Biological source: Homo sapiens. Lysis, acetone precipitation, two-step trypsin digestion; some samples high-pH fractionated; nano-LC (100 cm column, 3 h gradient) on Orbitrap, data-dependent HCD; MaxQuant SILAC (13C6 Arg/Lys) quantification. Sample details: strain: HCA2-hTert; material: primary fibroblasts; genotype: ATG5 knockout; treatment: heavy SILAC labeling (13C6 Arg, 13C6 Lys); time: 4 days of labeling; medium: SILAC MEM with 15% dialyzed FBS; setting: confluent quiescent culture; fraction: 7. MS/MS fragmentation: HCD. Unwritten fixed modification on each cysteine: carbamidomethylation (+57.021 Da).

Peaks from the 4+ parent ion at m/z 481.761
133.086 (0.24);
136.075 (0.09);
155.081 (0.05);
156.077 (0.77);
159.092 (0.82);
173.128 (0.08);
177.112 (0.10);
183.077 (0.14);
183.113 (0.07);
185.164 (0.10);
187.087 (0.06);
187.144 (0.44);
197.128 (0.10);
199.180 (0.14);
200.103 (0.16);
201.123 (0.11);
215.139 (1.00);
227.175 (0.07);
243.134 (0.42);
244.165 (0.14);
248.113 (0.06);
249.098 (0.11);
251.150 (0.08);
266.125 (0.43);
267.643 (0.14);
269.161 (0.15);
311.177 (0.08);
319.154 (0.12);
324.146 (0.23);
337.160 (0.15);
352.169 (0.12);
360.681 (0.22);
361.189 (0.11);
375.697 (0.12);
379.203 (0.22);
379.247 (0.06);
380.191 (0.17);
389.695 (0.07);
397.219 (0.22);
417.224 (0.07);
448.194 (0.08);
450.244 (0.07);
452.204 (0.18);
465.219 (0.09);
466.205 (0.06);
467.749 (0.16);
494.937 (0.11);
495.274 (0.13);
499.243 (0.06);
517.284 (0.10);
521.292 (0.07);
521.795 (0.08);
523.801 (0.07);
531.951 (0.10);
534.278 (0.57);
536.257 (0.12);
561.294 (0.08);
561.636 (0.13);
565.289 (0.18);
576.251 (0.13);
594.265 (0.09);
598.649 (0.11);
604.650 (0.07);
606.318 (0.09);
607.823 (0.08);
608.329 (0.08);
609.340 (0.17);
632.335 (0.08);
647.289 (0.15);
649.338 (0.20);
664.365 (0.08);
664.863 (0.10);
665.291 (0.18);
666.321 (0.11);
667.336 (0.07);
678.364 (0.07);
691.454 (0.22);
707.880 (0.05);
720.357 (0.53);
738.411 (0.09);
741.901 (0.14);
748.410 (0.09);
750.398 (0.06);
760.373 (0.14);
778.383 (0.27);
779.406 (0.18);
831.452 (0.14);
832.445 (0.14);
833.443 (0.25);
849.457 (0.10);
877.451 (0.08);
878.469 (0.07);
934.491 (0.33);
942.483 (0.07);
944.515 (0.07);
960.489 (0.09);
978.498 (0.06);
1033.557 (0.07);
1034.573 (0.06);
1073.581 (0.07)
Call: LEAQHQALVTLWHQLH
ID confidence: confident, 99%
Other candidates: nothing close
PTMs: none
Molecular formula: C88H134N26O23
Backbone bonds with an ion: 12 of 15
From protein: Plectin (PLEC, Q15149)
Organism: Homo sapiens
Labelled peaks:
156.077: y1
269.161: y2
397.219: y3
534.278: y4
267.643: y4^2
720.357: y5
360.681: y5^2
833.443: y6
417.224: y6^2
934.491: y7
467.749: y7^2
1033.557: y8
517.284: y8^2
609.340: y10^2
741.901: y12^2
494.937: y12^3
243.134: b2
778.383: b7
389.695: b7^2
251.150: y2-H2O
380.191: y3-NH3
352.169: y5-NH3^2
664.365: y11-H2O^2
664.863: y11-NH3^2
832.445: y14-H2O^2
760.373: b7-H2O
1073.581: b10-H2O
215.139: a2
173.128: int. VT-CO
183.113: int. VT-H2O
200.103: int. AQ
201.123: int. VT
266.125: int. QH
324.146: int. WH
337.160: int. AQH
450.244: int. HQAL
452.204: int. WHQ
465.219: int. AQHQ
466.205: int. EAQH
565.289: int. LWHQ
159.092: Imm-W
495.274: y12^3+i